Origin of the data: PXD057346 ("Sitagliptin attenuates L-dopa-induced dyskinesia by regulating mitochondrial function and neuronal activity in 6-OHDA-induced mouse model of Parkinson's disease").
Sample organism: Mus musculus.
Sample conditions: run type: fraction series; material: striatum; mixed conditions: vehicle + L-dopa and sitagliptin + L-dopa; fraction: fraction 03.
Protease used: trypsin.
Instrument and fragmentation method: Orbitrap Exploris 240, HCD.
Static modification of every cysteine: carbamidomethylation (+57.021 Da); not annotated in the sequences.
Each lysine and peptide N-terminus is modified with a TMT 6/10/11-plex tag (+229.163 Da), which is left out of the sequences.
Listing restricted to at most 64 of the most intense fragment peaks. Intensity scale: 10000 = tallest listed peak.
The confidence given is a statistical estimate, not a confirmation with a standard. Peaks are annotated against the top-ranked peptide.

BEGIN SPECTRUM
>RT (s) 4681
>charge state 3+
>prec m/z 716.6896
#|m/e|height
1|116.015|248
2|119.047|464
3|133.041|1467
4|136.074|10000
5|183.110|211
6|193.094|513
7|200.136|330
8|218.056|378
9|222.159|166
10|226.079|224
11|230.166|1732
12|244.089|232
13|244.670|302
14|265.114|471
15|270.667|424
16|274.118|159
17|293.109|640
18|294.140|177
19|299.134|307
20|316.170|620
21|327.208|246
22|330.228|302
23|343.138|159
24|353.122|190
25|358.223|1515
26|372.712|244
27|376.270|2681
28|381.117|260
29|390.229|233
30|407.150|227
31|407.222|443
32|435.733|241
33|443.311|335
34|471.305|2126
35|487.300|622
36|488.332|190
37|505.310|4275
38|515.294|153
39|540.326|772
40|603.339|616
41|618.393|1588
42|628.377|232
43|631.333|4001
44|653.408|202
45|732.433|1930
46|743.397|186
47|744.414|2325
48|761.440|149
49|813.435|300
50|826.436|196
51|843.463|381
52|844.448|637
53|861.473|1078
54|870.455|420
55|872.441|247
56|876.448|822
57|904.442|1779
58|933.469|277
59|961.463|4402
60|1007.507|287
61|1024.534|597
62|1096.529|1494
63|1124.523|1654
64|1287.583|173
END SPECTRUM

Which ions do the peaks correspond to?
376.270 = y1 +K | 505.310 = y2 +E | 618.393 = y3 +L | 732.433 = y4 +N | 861.473 = y5 +E | 1024.534 = y6 +Y | 358.223 = b1 +Q | 471.305 = b2 +I | 631.333 = b3 +C | 744.414 = b4 +L | 904.442 = b5 +C | 961.463 = b6 +G | 1124.523 = b7 +Y | 1287.583 = b8 +Y | 487.300 = y2-H2O | 843.463 = y5-H2O | 844.448 = y5-NH3 | 1007.507 = y6-NH3 | 330.228 = a1 | 443.311 = a2 | 603.339 = a3 | 876.448 = a5 | 933.469 = a6 | 1096.529 = a7 | 218.056 = internal CG | 226.079 = internal EN-H2O | 244.089 = internal EN | 265.114 = internal YE-CO | 274.118 = internal IC | 293.109 = internal YE | 381.117 = internal CGY | 407.150 = internal YEN | 133.041 = imm. C(cam) | 136.074 = imm. Y | 230.166 = whole tag

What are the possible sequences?
QICLCGYYENLEK 99%